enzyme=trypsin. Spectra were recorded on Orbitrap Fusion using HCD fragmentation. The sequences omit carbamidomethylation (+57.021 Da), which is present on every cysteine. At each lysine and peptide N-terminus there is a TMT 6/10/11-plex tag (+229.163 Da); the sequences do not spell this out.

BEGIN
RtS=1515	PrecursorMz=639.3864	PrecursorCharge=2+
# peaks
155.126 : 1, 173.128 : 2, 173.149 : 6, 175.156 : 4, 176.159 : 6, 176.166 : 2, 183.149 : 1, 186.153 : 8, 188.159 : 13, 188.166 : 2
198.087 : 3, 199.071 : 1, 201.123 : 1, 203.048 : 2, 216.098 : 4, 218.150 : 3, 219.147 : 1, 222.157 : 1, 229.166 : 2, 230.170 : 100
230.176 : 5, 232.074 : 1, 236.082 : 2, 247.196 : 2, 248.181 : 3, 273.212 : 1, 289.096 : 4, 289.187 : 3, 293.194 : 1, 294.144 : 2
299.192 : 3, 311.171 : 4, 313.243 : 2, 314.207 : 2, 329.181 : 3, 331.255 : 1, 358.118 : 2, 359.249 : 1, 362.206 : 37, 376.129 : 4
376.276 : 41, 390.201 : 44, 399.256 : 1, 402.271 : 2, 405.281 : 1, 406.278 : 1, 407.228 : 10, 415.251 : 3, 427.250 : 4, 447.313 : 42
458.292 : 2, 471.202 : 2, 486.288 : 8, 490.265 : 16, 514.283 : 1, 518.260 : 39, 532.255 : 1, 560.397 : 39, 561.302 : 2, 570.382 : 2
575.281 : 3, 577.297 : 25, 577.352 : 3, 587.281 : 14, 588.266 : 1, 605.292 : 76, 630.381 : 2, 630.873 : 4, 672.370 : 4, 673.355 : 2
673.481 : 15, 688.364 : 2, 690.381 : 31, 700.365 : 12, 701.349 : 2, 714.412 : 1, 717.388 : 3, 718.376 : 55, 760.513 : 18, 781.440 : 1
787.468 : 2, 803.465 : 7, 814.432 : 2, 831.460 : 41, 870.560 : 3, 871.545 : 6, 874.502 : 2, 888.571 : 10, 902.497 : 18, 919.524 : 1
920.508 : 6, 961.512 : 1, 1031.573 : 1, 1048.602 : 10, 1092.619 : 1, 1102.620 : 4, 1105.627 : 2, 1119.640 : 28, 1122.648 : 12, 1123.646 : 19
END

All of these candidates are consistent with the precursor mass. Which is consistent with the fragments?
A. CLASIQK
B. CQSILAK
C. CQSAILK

Option B. b and y ions matched in the spectrum: 4 for A, 12 for B and 8 for C.

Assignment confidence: 0.99
Fragment matches: 230.17 -> tag ion, 605.29 -> b3, 718.38 -> b4, 390.20 -> b1, 447.31 -> y2, 831.46 -> b5, 376.28 -> y1, 560.40 -> y3, 518.26 -> b2, 362.21 -> a1, 690.38 -> a4, 577.30 -> a3, 760.51 -> y5, 902.50 -> b6, 490.27 -> a2, 673.48 -> y4, 587.28 -> b3-H2O, 700.37 -> b4-H2O, 888.57 -> y6, 803.47 -> a5, 871.55 -> y6-NH3, 630.87 -> parent-NH3++, 216.10 -> internal QS, 311.17 -> internal QSI-H2O, 198.09 -> internal QS-H2O, 329.18 -> internal QSI, 870.56 -> y6-H2O, 630.38 -> parent-H2O++, 173.13 -> internal SI-CO, 874.50 -> a6, 814.43 -> b5-NH3, 701.35 -> b4-NH3, 314.21 -> internal SIL, 359.25 -> y1-NH3, 201.12 -> internal SI, 588.27 -> b3-NH3
Probable second peptide in the scan: ANAPPTPLPLHSNK/3 at m/z 639.04, with 415.25 -> b2, 486.29 -> b3, 577.35 -> y3, 714.41 -> y4, 781.44 -> b6